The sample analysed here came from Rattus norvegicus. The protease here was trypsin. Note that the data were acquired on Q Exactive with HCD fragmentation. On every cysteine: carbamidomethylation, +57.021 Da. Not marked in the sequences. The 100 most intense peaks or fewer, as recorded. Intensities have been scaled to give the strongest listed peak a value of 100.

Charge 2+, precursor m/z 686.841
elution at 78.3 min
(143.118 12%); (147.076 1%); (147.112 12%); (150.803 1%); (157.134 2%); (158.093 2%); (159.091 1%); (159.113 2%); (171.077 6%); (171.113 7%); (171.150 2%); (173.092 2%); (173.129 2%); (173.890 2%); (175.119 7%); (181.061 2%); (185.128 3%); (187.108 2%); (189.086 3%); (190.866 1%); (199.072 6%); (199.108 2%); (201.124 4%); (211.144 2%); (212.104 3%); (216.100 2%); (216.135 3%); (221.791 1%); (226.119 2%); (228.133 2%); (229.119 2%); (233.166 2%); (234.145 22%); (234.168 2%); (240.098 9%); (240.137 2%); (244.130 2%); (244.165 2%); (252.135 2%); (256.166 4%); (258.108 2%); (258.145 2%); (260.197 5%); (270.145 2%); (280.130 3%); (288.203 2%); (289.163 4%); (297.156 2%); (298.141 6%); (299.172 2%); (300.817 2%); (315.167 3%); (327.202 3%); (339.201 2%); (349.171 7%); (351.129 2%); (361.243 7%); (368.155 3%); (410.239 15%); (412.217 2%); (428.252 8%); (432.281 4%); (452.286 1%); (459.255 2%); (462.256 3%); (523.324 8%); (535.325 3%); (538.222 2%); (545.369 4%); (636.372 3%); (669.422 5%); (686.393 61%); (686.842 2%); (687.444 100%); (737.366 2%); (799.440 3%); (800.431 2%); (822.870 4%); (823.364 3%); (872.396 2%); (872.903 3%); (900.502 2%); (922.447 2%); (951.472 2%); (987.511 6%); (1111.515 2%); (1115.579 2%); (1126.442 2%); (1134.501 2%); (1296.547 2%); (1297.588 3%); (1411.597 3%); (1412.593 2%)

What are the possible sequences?
#1 EQQSTYTFQLK (prob. 99%)

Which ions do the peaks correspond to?
147.112 -> y1; 240.098 -> b2-H2O; 258.108 -> b2; 260.197 -> y2; 368.155 -> b3-H2O; 535.325 -> y4; 636.372 -> y5; 686.842 -> parent^2; 799.440 -> y6; 987.511 -> y8; 1115.579 -> y9

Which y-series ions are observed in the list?
y1, y2, y4, y5, y6, y8 and y9.

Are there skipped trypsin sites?
No missed sites.